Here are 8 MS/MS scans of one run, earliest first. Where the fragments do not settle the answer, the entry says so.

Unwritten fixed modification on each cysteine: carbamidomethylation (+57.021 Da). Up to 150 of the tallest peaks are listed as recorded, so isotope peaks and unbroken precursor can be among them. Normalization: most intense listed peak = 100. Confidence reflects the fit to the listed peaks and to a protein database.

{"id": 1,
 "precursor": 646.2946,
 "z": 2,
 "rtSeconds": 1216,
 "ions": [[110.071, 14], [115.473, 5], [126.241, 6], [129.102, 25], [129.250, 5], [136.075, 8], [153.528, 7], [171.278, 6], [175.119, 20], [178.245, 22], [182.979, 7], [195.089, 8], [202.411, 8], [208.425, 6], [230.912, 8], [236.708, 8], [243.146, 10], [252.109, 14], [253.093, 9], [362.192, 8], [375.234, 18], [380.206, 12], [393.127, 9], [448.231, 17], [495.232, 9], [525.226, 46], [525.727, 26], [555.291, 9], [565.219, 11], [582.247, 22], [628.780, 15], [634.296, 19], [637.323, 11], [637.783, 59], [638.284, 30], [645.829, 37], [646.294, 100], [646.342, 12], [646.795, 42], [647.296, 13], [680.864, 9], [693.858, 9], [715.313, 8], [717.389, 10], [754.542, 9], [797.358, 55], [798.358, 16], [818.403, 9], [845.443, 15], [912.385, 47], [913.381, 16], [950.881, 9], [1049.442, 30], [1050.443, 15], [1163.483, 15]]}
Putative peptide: KNHDYGEAW(ox)R, probability 75%
Peak identities: 110.071 [imm H] | 136.075 [imm Y] | 175.119 [y1] | 243.146 [b2] | 252.109 [internal NH] | 253.093 [internal HD] | 362.192 [b3-18] | 380.206 [b3] | 448.231 [y3] | 495.232 [b4] | 525.226 [y8(2+)] | 525.727 [y8(2+)+i] | 582.247 [y9(2+)] | 634.296 [y5] | 637.783 [prec-17(2+)] | 638.284 [prec-17(2+)+i] | 646.294 [prec(2+)] | 646.795 [prec(2+)+i] | 647.296 [prec(2+)+2i] | 715.313 [b6] | 797.358 [y6] | 798.358 [y6+i] | 912.385 [y7] | 913.381 [y7+i] | 1049.442 [y8] | 1050.443 [y8+i] | 1163.483 [y9]

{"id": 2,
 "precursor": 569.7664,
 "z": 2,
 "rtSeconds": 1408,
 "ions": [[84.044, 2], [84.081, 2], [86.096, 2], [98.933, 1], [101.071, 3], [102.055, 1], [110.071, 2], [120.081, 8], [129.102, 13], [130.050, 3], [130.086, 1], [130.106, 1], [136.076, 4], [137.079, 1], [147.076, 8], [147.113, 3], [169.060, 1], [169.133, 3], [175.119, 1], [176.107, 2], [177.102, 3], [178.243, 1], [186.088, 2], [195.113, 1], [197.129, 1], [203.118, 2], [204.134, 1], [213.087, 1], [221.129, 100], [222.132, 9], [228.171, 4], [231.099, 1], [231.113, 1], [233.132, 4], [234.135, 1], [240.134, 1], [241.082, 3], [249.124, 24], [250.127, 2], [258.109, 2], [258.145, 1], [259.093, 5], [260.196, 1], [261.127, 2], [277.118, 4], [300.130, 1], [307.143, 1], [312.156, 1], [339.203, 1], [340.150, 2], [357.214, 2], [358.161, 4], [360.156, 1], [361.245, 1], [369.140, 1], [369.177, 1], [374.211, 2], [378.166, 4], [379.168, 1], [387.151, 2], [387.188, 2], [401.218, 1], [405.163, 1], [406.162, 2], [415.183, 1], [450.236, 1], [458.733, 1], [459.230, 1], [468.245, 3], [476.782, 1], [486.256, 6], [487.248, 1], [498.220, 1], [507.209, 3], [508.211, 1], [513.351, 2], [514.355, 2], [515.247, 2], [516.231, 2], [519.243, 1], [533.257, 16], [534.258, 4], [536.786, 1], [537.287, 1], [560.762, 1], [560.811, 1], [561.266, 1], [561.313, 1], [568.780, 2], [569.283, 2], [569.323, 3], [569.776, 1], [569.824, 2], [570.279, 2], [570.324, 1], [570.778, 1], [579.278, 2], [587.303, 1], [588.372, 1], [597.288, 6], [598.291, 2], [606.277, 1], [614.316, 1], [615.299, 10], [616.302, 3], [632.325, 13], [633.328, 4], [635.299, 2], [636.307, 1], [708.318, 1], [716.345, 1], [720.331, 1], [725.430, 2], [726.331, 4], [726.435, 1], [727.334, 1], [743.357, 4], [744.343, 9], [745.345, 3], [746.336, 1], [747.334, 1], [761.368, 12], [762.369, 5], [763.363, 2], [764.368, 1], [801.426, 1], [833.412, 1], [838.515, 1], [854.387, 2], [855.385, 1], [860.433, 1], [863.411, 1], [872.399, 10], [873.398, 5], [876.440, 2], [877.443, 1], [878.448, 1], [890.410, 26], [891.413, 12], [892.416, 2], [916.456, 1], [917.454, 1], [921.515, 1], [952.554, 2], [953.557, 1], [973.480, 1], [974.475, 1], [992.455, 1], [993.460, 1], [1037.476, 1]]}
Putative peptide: TFEEVKEEQ, probability 99%
Mods: none; Share of listed intensity explained: 72%; Cleavage: one end was not made by the enzyme
Peak identities: 84.044 [imm E-18] | 84.081 [imm K-17] | 101.071 [imm Q] | 102.055 [imm E] | 120.081 [imm F] | 130.050 [y1-17] | 147.076 [y1] | 221.129 [a2] | 222.132 [a2+i] | 228.171 [internal VK] | 231.113 [b2-18] | 240.134 [internal KE-18] | 249.124 [b2] | 250.127 [b2+i] | 258.109 [y2-18] | 258.145 [internal KE] | 259.093 [y2-17] | 277.118 [internal FE] | 339.203 [internal EVK-18] | 340.150 [internal EEV-18] | 357.214 [internal EVK] | 358.161 [internal EEV] | 360.156 [b3-18] | 369.177 [internal KEE-18] | 378.166 [b3] | 379.168 [b3+i] | 387.151 [y3-18] | 387.188 [internal KEE] | 405.163 [y3] | 406.162 [internal FEE] | 486.256 [internal EEVK] | 507.209 [b4] | 508.211 [b4+i] | 515.247 [y4-18] | 516.231 [y4-17] | 519.243 [y8(2+)] | 533.257 [y4] | 534.258 [y4+i] | 560.762 [prec-18(2+)] | 561.266 [prec-18(2+)+i] | 606.277 [b5] | 614.316 [y5-18] | 615.299 [y5-17] | 616.302 [y5-17+i] | 632.325 [y5] | 633.328 [y5+i] | 743.357 [y6-18] | 744.343 [y6-17] | 745.345 [y6-17+i] | 761.368 [y6] | 762.369 [y6+i] | 863.411 [b7] | 872.399 [y7-18] | 873.398 [y7-18+i] | 890.410 [y7] | 891.413 [y7+i] | 892.416 [y7+2i] | 992.455 [b8] | 993.460 [b8+i] | 1037.476 [y8]

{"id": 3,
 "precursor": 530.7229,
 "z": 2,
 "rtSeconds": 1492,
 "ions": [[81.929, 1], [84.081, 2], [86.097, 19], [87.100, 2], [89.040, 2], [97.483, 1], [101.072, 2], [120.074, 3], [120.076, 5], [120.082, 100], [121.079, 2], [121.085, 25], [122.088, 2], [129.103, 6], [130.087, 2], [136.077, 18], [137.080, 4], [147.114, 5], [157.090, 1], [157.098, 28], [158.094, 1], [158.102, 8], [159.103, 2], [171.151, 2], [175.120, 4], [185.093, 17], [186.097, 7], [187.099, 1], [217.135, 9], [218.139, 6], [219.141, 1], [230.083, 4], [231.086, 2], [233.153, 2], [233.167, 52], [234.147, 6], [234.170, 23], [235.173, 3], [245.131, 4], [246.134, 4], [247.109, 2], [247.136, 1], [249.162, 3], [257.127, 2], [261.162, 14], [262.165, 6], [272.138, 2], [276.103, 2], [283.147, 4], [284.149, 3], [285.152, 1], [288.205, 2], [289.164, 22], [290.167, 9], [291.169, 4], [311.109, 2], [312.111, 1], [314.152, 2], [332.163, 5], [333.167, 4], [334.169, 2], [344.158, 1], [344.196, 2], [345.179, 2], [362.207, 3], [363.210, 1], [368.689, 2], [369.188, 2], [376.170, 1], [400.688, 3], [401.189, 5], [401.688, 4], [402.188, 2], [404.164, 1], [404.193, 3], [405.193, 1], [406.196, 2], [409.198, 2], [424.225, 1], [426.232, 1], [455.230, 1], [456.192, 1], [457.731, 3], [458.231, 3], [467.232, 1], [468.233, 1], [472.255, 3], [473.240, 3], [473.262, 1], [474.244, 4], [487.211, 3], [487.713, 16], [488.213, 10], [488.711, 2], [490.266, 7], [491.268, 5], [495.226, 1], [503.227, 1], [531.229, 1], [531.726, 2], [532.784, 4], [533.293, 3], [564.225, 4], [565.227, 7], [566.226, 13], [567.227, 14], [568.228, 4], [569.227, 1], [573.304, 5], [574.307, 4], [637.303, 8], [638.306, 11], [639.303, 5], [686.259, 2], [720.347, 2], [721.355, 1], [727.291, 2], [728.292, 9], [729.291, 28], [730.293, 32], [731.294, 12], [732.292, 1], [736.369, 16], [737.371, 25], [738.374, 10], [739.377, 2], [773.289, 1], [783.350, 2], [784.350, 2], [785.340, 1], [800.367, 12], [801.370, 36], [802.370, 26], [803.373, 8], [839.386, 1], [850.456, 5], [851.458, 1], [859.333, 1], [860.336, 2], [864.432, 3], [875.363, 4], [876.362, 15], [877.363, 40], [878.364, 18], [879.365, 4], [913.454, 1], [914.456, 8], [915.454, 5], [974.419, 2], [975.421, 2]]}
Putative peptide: unknown

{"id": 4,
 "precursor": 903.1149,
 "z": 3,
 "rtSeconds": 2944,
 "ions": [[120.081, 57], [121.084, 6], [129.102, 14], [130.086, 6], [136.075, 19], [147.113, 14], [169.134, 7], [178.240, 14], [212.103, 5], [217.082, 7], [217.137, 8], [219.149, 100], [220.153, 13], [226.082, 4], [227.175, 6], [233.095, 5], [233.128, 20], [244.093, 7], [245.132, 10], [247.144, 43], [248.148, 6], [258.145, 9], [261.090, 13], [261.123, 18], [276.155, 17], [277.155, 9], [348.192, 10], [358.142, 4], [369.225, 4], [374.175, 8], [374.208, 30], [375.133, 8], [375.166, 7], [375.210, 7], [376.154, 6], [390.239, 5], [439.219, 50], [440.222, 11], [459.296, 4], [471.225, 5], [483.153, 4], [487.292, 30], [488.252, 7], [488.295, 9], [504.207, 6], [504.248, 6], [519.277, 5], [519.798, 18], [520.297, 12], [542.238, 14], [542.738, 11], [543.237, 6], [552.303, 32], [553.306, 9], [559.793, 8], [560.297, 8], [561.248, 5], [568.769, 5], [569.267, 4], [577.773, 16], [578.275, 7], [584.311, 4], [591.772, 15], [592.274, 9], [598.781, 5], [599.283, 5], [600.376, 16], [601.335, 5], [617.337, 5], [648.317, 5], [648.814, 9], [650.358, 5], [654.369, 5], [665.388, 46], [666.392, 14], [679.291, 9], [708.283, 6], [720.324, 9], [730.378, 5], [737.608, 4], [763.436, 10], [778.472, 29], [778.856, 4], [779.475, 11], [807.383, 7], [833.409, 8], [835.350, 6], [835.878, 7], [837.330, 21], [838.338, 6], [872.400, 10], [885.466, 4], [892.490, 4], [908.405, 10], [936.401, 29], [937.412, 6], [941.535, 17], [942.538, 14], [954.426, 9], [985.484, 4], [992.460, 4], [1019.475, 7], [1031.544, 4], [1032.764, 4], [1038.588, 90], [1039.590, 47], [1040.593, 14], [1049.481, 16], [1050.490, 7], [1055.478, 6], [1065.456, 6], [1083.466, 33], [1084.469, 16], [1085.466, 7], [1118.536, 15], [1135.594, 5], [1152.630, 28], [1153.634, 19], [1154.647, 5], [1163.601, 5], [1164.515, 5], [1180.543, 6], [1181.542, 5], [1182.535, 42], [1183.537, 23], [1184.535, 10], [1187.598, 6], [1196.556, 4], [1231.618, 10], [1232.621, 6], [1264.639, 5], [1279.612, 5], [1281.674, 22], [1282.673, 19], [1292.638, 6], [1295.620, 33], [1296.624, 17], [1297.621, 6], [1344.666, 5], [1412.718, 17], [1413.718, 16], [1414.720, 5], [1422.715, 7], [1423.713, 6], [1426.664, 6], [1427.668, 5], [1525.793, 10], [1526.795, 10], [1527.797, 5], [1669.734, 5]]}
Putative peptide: FVTDTDKM(ox)EVLMENPYILIYEK, probability 99%
Mods: oxidation on M8; Share of listed intensity explained: 80%; Cleavage: one end was not made by the enzyme
Peak identities: 120.081 [imm F] | 121.084 [imm F+i] | 129.102 [y1-18] | 130.086 [y1-17] | 136.075 [imm Y] | 147.113 [y1] | 212.103 [internal NP] | 217.082 [internal TD] | 217.137 [internal LM-28] | 219.149 [a2] | 220.153 [a2+i] | 226.082 [internal EN-18] | 227.175 [internal IL] | 233.095 [internal ME-28] | 233.128 [internal PY-28] | 244.093 [internal EN] | 245.132 [internal LM] | 247.144 [b2] | 248.148 [b2+i] | 258.145 [y2-18] | 261.090 [internal ME] | 261.123 [internal PY] | 276.155 [y2] | 277.155 [internal YI] | 348.192 [b3] | 358.142 [internal M(ox)EV-18] | 374.175 [internal LME] | 374.208 [internal PYI] | 375.133 [internal MEN] | 375.166 [internal NPY] | 375.210 [internal PYI+i] | 376.154 [internal M(ox)EV] | 390.239 [internal YIL] | 439.219 [y3] | 440.222 [y3+i] | 487.292 [internal PYIL] | 488.252 [internal NPYI] | 488.295 [internal PYIL+i] | 504.207 [internal ENPY] | 504.248 [internal KM(ox)EV] | 519.798 [y8(2+)] | 520.297 [y8(2+)+i] | 542.238 [b9(2+)] | 542.738 [b9(2+)+i] | 543.237 [b9(2+)+2i] | 552.303 [y4] | 553.306 [y4+i] | 591.772 [b10(2+)] | 592.274 [b10(2+)+i] | 600.376 [internal PYILI] | 648.317 [b11(2+)] | 665.388 [y5] | 666.392 [y5+i] | 679.291 [b6] | 763.436 [internal PYILIY] | 778.472 [y6] | 779.475 [y6+i] | 807.383 [b7] | 941.535 [y7] | 942.538 [y7+i] | 954.426 [b8] | 1019.475 [b9-64] | 1038.588 [y8] | 1039.590 [y8+i] | 1040.593 [y8+2i] | 1055.478 [a9] | 1065.456 [b9-18] | 1083.466 [b9] | 1084.469 [b9+i] | 1085.466 [b9+2i] | 1118.536 [b10-64] | 1152.630 [y9] | 1153.634 [y9+i] | 1154.647 [y9+2i] | 1164.515 [b10-18] | 1182.535 [b10] | 1183.537 [b10+i] | 1184.535 [b10+2i] | 1231.618 [b11-64] | 1232.621 [b11-64+i] | 1264.639 [y10-17] | 1281.674 [y10] | 1282.673 [y10+i] | 1295.620 [b11] | 1296.624 [b11+i] | 1297.621 [b11+2i] | 1412.718 [y11] | 1413.718 [y11+i] | 1414.720 [y11+2i] | 1426.664 [b12] | 1427.668 [b12+i] | 1525.793 [y12] | 1526.795 [y12+i] | 1527.797 [y12+2i] | 1669.734 [b14]

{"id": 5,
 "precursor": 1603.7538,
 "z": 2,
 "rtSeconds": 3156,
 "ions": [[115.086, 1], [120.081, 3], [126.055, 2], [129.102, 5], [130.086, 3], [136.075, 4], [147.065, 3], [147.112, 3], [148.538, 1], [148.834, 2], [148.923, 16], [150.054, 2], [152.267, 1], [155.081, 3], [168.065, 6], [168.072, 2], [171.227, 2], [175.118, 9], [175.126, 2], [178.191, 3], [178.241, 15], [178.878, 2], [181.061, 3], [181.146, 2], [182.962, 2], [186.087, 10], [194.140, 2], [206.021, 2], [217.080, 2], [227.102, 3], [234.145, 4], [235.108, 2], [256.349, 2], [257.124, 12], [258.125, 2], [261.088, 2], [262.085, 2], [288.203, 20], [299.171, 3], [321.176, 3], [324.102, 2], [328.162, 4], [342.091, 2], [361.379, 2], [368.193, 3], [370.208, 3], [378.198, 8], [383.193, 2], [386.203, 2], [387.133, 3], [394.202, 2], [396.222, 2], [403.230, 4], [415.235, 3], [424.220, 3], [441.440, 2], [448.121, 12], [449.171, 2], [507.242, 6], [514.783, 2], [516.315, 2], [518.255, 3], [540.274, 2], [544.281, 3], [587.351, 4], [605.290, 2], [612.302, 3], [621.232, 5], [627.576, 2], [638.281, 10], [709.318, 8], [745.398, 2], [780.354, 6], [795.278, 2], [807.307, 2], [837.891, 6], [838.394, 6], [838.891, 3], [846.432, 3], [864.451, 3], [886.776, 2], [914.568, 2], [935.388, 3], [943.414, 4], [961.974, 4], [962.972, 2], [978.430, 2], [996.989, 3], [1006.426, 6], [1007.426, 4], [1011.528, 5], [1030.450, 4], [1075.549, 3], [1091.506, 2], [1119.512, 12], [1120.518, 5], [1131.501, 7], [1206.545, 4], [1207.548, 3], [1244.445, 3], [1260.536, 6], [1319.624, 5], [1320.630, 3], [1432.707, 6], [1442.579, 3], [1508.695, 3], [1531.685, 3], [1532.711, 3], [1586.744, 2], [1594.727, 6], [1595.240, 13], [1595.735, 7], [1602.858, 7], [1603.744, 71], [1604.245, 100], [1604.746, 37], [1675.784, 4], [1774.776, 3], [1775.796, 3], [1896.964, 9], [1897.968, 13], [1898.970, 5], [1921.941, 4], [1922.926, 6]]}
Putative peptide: unknown

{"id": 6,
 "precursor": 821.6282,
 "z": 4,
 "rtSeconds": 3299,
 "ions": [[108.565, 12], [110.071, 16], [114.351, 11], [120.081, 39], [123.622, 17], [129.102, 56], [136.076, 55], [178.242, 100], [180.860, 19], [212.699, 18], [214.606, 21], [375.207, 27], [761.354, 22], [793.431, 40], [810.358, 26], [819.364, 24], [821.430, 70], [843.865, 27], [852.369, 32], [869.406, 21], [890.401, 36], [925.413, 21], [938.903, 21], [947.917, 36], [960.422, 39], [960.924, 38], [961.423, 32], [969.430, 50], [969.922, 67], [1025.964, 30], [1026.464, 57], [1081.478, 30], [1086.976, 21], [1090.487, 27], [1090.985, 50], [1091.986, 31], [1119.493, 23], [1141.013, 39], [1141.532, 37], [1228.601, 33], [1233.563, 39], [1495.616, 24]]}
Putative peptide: FKEQDQNLTEIAYFATIYAYQNNDFAK with a calcium ion in place of two protons (+37.947 Da) (unlocalised), probability 40%
Peak identities: 120.081 [imm F] | 129.102 [y1-18] | 136.076 [imm Y] | 843.865 [y14-17(2+)] | 852.369 [y14(2+)] | 890.401 [b7] | 960.422 [y16-18(2+)] | 960.924 [y16-18(2+)+i] | 961.423 [y16-18(2+)+2i] | 969.430 [y16(2+)] | 1025.964 [y17(2+)] | 1026.464 [y17(2+)+i] | 1081.478 [y18-18(2+)] | 1090.487 [y18(2+)] | 1090.985 [y18(2+)+i] | 1141.013 [y19(2+)] | 1233.563 [b10]

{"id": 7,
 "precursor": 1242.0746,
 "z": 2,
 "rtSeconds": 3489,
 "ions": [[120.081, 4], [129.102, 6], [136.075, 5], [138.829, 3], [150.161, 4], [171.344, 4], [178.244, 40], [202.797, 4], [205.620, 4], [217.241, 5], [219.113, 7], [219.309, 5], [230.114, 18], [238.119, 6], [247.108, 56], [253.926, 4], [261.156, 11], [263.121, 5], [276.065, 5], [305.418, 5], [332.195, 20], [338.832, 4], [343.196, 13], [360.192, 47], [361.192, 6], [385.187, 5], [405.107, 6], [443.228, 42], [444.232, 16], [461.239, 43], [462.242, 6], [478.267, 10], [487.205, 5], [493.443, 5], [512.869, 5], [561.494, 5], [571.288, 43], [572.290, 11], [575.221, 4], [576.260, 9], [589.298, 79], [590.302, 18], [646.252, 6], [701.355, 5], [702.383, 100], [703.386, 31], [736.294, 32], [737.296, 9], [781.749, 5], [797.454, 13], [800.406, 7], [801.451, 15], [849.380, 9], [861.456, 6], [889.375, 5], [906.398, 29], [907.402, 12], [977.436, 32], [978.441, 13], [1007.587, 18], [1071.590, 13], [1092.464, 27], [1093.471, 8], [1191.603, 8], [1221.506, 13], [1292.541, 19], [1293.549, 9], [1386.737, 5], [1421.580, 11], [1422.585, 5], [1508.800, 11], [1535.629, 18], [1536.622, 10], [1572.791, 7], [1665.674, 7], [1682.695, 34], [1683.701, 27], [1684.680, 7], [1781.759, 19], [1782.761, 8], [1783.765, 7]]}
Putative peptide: (+26)-YGITQLVFNEAEDAGLCDEANK, probability 90%
Mods: an acetaldehyde adduct on the N-terminus; Share of listed intensity explained: 81%
Peak identities: 120.081 [imm F] | 129.102 [y1-18] | 136.075 [imm Y] | 219.113 [a2] | 230.114 [internal TQ] | 247.108 [b2] | 261.156 [y2] | 276.065 [internal CD] | 332.195 [y3] | 343.196 [internal ITQ] | 360.192 [b3] | 405.107 [internal CDE] | 443.228 [b4-18] | 444.232 [b4-18+i] | 461.239 [b4] | 462.242 [b4+i] | 571.288 [b5-18] | 572.290 [b5-18+i] | 576.260 [y5] | 589.298 [b5] | 590.302 [b5+i] | 702.383 [b6] | 703.386 [b6+i] | 736.294 [y6] | 737.296 [y6+i] | 801.451 [b7] | 849.380 [y7] | 889.375 [y8-17] | 906.398 [y8] | 907.402 [y8+i] | 977.436 [y9] | 978.441 [y9+i] | 1092.464 [y10] | 1093.471 [y10+i] | 1191.603 [b10] | 1221.506 [y11] | 1292.541 [y12] | 1293.549 [y12+i] | 1421.580 [y13] | 1422.585 [y13+i] | 1535.629 [y14] | 1536.622 [y14+i] | 1665.674 [y15-17] | 1682.695 [y15] | 1683.701 [y15+i] | 1781.759 [y16] | 1782.761 [y16+i] | 1783.765 [y16+2i]

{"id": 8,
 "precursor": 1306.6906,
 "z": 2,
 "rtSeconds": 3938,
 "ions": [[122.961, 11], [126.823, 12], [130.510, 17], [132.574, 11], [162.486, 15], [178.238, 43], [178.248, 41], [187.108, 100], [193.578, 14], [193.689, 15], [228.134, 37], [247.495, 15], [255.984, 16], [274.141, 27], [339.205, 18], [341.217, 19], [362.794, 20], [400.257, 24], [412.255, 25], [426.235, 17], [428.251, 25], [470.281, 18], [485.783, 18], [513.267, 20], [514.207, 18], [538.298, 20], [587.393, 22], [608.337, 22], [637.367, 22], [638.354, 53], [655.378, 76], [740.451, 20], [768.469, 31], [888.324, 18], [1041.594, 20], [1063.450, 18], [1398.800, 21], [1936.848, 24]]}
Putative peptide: NILASGVIPQISSILGPCAGGAVYSPA, probability 90%
Mods: only the fixed ones; Share of listed intensity explained: 50%; Cleavage: one end was not made by the enzyme
Peak identities: 187.108 [y2] | 228.134 [b2] | 274.141 [y3] | 339.205 [internal IPQ] | 341.217 [b3] | 412.255 [b4] | 426.235 [internal PQIS] | 513.267 [internal PQISS] | 514.207 [internal PCAGGA] | 538.298 [b6-18] | 637.367 [b7-18] | 638.354 [b7-17] | 655.378 [b7] | 768.469 [b8]

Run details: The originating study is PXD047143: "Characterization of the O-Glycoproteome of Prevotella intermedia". The sample originates from Prevotella intermedia ATCC 25611 = DSM 20706. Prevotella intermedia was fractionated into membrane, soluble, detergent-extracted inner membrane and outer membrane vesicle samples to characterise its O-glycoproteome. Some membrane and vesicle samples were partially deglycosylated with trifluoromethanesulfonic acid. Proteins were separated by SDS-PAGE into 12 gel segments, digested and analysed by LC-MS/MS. The sample: strain: ATCC 25611. Digested with trypsin. How were the spectra acquired? On Orbitrap Fusion Lumos, using HCD.